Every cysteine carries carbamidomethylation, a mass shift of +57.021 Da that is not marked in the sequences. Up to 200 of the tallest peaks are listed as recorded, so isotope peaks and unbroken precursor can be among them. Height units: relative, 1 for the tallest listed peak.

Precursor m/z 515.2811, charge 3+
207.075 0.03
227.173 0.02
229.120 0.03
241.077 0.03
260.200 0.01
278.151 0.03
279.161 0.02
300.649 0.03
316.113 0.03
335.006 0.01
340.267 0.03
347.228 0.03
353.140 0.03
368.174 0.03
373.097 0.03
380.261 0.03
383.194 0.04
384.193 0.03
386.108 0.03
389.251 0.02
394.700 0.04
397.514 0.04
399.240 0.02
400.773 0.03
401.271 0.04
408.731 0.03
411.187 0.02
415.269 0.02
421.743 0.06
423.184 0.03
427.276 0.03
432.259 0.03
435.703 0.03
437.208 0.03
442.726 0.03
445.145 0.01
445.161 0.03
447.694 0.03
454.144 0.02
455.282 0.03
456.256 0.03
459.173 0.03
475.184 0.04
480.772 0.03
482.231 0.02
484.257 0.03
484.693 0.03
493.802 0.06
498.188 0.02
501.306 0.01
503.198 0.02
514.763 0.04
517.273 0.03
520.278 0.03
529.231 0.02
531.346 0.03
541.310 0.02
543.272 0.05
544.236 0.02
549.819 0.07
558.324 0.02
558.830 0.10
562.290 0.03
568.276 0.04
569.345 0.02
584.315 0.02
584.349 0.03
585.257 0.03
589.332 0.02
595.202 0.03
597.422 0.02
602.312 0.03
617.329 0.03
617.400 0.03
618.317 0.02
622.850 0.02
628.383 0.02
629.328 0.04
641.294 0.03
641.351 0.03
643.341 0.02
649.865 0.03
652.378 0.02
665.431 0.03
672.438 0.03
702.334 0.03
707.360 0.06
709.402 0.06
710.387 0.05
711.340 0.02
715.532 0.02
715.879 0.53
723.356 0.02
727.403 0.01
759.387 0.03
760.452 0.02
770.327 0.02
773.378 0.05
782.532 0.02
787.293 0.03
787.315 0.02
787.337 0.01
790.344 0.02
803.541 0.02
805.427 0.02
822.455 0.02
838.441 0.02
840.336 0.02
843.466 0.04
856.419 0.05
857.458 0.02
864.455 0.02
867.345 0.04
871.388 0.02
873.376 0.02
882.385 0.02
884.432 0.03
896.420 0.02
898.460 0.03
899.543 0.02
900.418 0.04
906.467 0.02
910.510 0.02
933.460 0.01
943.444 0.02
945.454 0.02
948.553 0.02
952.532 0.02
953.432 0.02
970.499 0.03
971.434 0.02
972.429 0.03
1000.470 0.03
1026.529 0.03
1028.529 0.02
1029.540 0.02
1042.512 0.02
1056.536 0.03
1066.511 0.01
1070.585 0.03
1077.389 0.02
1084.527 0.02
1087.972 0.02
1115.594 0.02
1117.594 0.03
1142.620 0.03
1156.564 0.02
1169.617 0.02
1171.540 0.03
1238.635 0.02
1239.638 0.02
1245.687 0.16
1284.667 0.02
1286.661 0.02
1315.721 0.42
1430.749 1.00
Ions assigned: b2 at 229.12; y2 at 260.20; internal DAE at 316.11; y3 at 347.23; y7++ at 400.77; b4-H2O at 411.19; internal ADRL at 456.26; y9++ at 493.80; y5 at 531.35; y10-NH3++ at 549.82; y10++ at 558.32; y11++ at 622.85; y13-NH3++ at 707.36; y13++ at 715.88; y7-H2O at 782.53; b8-H2O at 882.39; b8 at 900.42; a10 at 1056.54; b10-H2O at 1066.51; b10 at 1084.53; b12 at 1284.67; y12 at 1315.72; y13 at 1430.75
Match: IDAEEADRLALSLK
Confidence: 0.90
PTMs: none | Chemical formula: C66H114N18O24 | Mass error: -2.5 ppm | Matched intensity: 41% | Bonds covered: 11 of 13 | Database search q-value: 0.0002 | Protein: Bifunctional protein PutA (putA, A0A0H3C5Q1) | Position in protein: 277-290 | Order not shown by the fragments: A6-D7, L13-K14

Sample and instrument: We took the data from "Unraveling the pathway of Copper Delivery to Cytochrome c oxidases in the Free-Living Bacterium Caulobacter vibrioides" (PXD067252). Source species: Caulobacter vibrioides NA1000. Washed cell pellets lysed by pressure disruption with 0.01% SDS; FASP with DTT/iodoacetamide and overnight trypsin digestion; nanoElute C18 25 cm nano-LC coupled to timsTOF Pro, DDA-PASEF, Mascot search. Conditions of this sample: strain: NA1000; material: whole cells. Proteins were subjected to digestion with trypsin. Instrument: timsTOF Pro.